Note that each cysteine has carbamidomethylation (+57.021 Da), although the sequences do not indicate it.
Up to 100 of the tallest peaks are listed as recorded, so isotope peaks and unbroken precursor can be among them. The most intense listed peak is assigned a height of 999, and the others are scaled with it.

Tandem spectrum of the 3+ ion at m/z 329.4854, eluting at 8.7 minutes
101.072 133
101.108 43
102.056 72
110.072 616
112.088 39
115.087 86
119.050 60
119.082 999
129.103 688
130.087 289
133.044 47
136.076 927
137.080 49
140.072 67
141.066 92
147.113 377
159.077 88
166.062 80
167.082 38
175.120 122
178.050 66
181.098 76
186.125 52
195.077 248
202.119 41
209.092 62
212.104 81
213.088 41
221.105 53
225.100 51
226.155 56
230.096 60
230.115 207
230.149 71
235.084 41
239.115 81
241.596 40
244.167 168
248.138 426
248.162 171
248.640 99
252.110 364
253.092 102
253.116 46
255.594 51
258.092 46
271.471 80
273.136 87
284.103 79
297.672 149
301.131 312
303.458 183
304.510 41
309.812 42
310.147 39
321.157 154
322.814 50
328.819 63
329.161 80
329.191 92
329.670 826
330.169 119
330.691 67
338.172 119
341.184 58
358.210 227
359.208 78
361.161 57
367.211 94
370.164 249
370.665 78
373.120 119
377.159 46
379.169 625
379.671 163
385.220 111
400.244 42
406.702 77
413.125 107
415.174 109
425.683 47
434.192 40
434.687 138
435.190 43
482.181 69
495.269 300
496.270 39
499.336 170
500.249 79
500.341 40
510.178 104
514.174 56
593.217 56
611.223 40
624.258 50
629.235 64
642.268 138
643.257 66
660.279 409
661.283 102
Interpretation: TQPCDHTK
Confidence: high, 99%
Modifications: only the fixed ones
Molecular formula: C39H63N13O15S
Monoisotopic mass: 985.4287 Da
Explained intensity: 38%
Protein match: CCN family member 1 (CCN1, O00622)
Protein positions: 67-74
Organism: Homo sapiens
Identified fragments: 101.072 immonium Q, 101.108 immonium K, 110.072 immonium H, 129.103 y1-H2O, 130.087 y1-NH3, 133.044 immonium C(cam), 147.113 y1, 202.119 a2, 212.104 b2-H2O, 213.088 b2-NH3, 230.115 b2, 230.149 y2-H2O, 248.162 y2, 253.116 y6^3, 367.211 y3-H2O, 370.164 y6-H2O^2, 370.665 y6-H2O^2 13C, 373.120 internal PCD, 379.169 y6^2, 379.671 y6^2 13C, 385.220 y3, 413.125 internal CDH, 434.192 y7-H2O^2, 434.687 y7-NH3^2, 435.190 y7-NH3^2 13C, 500.249 y4, 510.178 internal PCDH, 514.174 internal CDHT, 611.223 internal PCDHT, 642.268 y5-H2O, 643.257 y5-NH3, 660.279 y5, 661.283 y5 13C

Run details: Source species: Homo sapiens. Sample conditions: material: cell line; strain: TYKNU. Peptides were produced with trypsin as the protease. The technique used to fragment the peptides was HCD.